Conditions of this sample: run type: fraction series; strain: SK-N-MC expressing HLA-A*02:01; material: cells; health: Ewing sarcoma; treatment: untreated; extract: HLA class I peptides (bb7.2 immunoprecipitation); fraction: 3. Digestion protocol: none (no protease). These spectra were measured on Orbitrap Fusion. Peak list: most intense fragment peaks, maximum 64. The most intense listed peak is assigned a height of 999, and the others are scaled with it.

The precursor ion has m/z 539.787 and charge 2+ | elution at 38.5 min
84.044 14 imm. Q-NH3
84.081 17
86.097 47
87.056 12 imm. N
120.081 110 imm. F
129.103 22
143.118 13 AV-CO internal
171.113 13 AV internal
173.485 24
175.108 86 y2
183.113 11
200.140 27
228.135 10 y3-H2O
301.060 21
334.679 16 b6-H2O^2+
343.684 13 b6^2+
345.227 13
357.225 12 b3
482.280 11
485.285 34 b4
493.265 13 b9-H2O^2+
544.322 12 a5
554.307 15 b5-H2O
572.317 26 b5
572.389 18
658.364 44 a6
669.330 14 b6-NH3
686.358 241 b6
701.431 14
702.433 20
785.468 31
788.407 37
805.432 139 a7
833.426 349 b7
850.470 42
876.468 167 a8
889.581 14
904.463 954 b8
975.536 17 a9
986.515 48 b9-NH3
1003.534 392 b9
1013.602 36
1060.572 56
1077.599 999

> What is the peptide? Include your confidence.
RVTQSNFAVG
Probability: 99%
Alternatives: none